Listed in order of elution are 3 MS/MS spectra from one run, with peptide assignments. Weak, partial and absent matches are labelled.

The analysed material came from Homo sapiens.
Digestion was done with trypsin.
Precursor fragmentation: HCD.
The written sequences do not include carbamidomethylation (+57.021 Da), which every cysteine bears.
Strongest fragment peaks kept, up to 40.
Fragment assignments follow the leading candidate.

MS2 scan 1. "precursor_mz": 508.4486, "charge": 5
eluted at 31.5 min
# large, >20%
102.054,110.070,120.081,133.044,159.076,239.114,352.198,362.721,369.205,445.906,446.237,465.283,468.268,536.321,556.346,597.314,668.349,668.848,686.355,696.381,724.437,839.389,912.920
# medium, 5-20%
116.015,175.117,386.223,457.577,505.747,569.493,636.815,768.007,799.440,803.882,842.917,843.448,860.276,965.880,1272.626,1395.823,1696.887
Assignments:
  175.117 y1 +R
  369.205 y3 +GH
  468.268 y4 +V
  597.314 y5 +E
  696.381 y6 +V
  843.448 y7 +F
  1272.626 y11
  636.815 y11^2
  842.917 y15^2
  239.114 b2 +TH
  352.198 b3 +L
  465.283 b4 +L
  536.321 b5 +A
  803.882 b15-H2O^2
  839.389 b16-H2O^2
  912.920 b17-H2O^2
  159.076 internal-GT
  102.054 imm(E)
  110.070 imm(H)
  120.081 imm(F)
  133.044 imm(C(cam))
Best hit: THLLACGTGAFHPTCAFVEVGHR (99%)
Error: +0.4 ppm; Bond coverage: 12 of 22; Source protein: Semaphorin-3B (SEMA3B, Q13214); Protein positions: 126-148; Observed mass: 2537.207 Da; Residues the ladder does not order: T1-H2, C6-T8, G9-H12, P13-A16, G21-H22

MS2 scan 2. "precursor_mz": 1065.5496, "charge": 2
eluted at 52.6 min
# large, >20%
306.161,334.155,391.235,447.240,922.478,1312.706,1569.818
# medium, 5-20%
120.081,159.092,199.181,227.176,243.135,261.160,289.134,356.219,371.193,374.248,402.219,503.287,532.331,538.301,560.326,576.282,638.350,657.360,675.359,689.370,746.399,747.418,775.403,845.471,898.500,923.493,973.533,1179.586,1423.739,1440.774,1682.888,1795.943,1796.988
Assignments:
  391.235 y3 +PFK
  538.301 y4 +F
  675.359 y5 +H
  746.399 y6 +A
  845.471 y7 +V
  973.533 y8 +Q
  1312.706 y11 +PEI
  1440.774 y12 +Q
  1569.818 y13 +E
  1682.888 y14 +L
  1795.943 y15 +L
  898.500 y15^2
  334.155 b2 +WF
  447.240 b3 +L
  560.326 b4 +L
  689.370 b5 +E
  1423.739 y12-NH3
  306.161 a2
  532.331 a4
  199.181 internal-LL-CO
  227.176 internal-LL
  243.135 internal-LE
  261.160 internal-FL
  356.219 internal-LLE
  371.193 internal-LEQ
  503.287 internal-FLLE
  638.350 internal-PEIQVA
  120.081 imm(F)
  159.092 imm(W)
Best hit: WFLLEQPEIQVAHFPFK via the M+1 peak (90%)
Bond coverage: 11 of 16; Source protein: Alpha-2-antiplasmin (SERPINF2, P08697); Protein positions: 277-293; Observed mass: 2129.085 Da (M+1 peak); Residues the ladder does not order: W1-F2, P7-I9, P15-K17

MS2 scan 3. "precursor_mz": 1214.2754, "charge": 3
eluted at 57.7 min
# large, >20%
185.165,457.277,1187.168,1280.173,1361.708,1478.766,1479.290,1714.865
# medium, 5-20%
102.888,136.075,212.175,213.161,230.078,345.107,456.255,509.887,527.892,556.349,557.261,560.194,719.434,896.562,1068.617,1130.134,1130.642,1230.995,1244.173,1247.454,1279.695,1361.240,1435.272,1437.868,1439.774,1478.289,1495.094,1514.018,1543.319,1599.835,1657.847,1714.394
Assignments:
  457.277 y5
  556.349 y6 +V
  896.562 y9 +NLI
  1068.617 y11 +GD
  1437.868 y14 +KQI
  719.434 y14^2
  1130.134 y21^2
  1244.173 y23^2 +DI
  1279.695 y24^2 +A
  1361.240 y25^2 +Y
  1478.289 y27^2 +SF
  1657.847 y30^2 +DDQ[Deamidated]
  1714.865 y31^2 +N
  213.161 b2 +IV
  557.261 b5 +NDD
  185.165 a2
  230.078 internal-ND
  345.107 internal-NDD
  136.075 imm(Y)
  1130.642 y21^2 iso1
Best hit: IVNDDQ[Deamidated]SFYADIYMEDGLIKQIGDNLIVPGGVK (40%) / IVNDDQSFYADIYMEDGLIKQIGDNLIVPGGVK via the M+1 peak (40%) / IVN[Deamidated]DDQSFYADIYMEDGLIKQIGDNLIVPGGVK (10%)
Source protein: Dihydropyrimidinase-related protein 3 (DPYSL3, Q14195); Protein positions: 24-56; Observed mass: 3639.804 Da